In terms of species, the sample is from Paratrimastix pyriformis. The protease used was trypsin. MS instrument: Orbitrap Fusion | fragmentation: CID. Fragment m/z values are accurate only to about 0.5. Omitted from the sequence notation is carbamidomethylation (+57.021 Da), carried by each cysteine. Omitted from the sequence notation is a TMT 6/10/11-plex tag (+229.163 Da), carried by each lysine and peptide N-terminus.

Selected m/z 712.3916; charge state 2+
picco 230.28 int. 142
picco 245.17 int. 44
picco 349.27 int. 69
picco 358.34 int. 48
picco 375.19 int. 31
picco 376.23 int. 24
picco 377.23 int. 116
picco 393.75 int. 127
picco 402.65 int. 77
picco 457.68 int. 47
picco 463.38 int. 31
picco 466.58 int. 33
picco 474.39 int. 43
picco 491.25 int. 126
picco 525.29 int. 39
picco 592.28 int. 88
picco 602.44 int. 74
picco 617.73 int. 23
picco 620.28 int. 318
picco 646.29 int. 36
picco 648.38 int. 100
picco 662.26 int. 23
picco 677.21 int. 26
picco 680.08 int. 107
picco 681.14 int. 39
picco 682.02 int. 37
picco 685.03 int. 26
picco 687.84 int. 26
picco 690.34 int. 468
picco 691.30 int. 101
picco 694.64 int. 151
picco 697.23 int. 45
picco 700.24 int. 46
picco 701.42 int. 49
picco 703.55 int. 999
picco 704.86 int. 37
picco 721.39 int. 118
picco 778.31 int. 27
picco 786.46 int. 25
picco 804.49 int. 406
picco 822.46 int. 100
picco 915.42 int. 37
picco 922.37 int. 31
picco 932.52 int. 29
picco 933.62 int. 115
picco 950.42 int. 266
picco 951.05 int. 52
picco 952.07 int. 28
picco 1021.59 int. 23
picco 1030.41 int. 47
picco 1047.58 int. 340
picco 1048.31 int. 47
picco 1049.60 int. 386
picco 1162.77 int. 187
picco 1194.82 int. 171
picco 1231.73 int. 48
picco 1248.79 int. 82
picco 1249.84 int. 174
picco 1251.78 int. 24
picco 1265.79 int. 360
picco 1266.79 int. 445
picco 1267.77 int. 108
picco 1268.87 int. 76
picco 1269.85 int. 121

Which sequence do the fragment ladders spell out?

Neutral precursor mass: 1422.769 Da, from m/z 712.3916 at charge 2+.

For the y series, read from the C-terminus and start from water plus a proton (19.018):
y(n) 375.19: +356.17 = residues left unassigned
y(n) 804.49: +429.30 = residues left unassigned
y(n) 933.62: +129.13 = E
y(n) 1047.58: +113.96 = N
End of the y ladder to MH+: 376.20 = F with the terminal +229.16

b series from the N-terminal end, starting value H+ (1.007):
b1 377.23: +376.22 = F with the terminal +229.16
b2 491.25: +114.02 = N
b3 620.28: +129.03 = E
b4 721.39: +101.11 = T
b5 822.46: +101.07 = T
b6 950.42: +127.96 = Q
b7 1049.60: +99.18 = V
b8 1162.77: +113.17 = L/I
b9 1249.84: +87.07 = S
Spacing between the final b ion and MH+ minus water: 155.93 = R

The peptide FNETTQVLSR is the match, with a theoretical mass of 1422.767 Da. The masses do not tell L from I, so that choice is not read from the ladders.

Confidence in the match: almost certain
What each peak is:
| m/z | ion |
|---|---|
| 375.19 | y3 |
| 804.49 | y7 |
| 933.62 | y8 |
| 1047.58 | y9 |
| 377.23 | b1 |
| 491.25 | b2 |
| 620.28 | b3 |
| 721.39 | b4 |
| 822.46 | b5 |
| 950.42 | b6 |
| 1049.60 | b7 |
| 1162.77 | b8 |
| 1249.84 | b9 |
| 245.17 | y2-17 |
| 358.34 | y3-17 |
| 786.46 | y7-18 |
| 393.75 | y7-18^2 |
| 915.42 | y8-18 |
| 932.52 | b6-18 |
| 1231.73 | b9-18 |
| 349.27 | a1 |
| 463.38 | a2 |
| 592.28 | a3 |
| 1021.59 | a7 |